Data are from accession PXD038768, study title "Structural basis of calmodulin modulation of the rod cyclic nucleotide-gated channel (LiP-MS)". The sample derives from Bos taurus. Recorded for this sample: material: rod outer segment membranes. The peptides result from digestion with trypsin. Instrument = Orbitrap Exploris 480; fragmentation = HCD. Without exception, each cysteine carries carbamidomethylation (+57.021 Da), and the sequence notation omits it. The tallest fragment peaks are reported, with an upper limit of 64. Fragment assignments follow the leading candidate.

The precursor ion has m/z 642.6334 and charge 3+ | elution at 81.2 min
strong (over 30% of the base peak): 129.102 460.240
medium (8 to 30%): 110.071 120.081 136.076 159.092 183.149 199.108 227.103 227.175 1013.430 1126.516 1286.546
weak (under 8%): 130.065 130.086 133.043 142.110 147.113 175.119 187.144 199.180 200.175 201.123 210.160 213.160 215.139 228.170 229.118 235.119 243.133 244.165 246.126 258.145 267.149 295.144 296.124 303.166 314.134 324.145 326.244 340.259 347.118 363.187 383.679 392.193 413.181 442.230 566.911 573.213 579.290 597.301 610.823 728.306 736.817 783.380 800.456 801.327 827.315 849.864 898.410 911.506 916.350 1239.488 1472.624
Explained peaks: 147.113 = y1 +K; 363.187 = y3 +SE; 460.240 = y4 +P; 597.301 = y5 +H; 783.380 = y6 +W; 392.193 = y6(2+); 898.410 = y7 +D; 1013.430 = y8 +D; 1126.516 = y9 +L; 1286.546 = y10 +C; 1472.624 = y11 +W; 736.817 = y11(2+); 849.864 = y13(2+) +PE; 566.911 = y13(3+); 228.170 = b2 +KV; 129.102 = y1-18; 130.086 = y1-17; 258.145 = y2-18; 442.230 = y4-18; 579.290 = y5-18; 383.679 = y6-17(2+); 728.306 = y11-17(2+); 210.160 = b2-18; 200.175 = a2; 199.108 = internal-PE-28; 201.123 = internal-LD-28; 227.103 = internal-PE; 229.118 = internal-LD; 235.119 = internal-HP; 296.124 = internal-PSE-18; 314.134 = internal-PSE; 324.145 = internal-WH; 347.118 = internal-WC; 413.181 = internal-PEW; 573.213 = internal-PEWC; 801.327 = internal-PEWCLD; 110.071 = immonium H; 133.043 = immonium C(cam); 159.092 = immonium W
Proposed peptide: KVPEWCLDDWHPSEK
Est. probability: 0.99
Formula: C87H124N22O26S; Calculated monoisotopic mass: 1924.8778 Da; Precursor mass error: +0.3 ppm; Explained intensity: 75%; Bond coverage: 11 of 14; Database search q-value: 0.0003; Protein match: NADH dehydrogenase [ubiquinone] 1 beta subcomplex subunit 9 (NDUFB9, Q02369); Organism: Bos taurus; Measured neutral mass: 1924.878 Da; Peptide ends: one end was not made by the enzyme; Order not shown by the fragments: K1-V2, P3-E4, S13-E14